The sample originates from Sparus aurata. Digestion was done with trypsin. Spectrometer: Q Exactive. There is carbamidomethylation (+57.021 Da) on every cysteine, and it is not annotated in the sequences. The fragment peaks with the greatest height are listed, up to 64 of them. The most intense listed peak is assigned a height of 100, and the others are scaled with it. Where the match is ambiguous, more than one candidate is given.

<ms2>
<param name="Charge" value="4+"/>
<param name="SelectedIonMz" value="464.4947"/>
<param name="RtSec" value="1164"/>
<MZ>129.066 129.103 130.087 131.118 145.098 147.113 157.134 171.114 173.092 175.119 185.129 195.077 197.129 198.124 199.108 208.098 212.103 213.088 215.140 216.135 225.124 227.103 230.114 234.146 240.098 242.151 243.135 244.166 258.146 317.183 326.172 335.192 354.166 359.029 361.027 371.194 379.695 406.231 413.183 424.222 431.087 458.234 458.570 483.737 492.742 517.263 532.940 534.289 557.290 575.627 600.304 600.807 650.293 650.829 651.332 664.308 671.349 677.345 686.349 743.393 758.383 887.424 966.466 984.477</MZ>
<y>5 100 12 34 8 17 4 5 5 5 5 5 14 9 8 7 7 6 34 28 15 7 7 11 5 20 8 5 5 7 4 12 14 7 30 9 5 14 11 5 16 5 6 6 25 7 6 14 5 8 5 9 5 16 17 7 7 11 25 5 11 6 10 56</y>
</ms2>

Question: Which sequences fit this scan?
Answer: LQELATSKPESHQATSK
ID confidence: 99%
Could also be: none found

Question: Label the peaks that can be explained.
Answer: 129.103: y1-H2O | 130.087: y1-NH3 | 145.098: internal-AT-CO | 147.113: y1 | 157.134: internal-LA-CO | 173.092: internal-AT | 185.129: internal-LA | 199.108: internal-PE-CO | 215.140: internal-EL-CO | 216.135: y2-H2O | 225.124: b2-NH3 | 227.103: internal-PE | 234.146: y2 | 242.151: b2 | 243.135: internal-EL | 317.183: y3-H2O | 335.192: y3 | 354.166: b3-NH3 | 371.194: b3 | 379.695: y7^2+ | 406.231: y4 | 483.737: y9-H2O^2+ | 492.742: y9^2+ | 517.263: y5-NH3 | 534.289: y5 | 600.304: y11^2+ | 650.293: internal-PESHQA | 650.829: y12^2+ | 651.332: y12^2+ 13C | 671.349: y6 | 677.345: y13-H2O^2+ | 686.349: y13^2+ | 743.393: b7 | 758.383: y7 | 887.424: y8 | 966.466: y9-H2O | 984.477: y9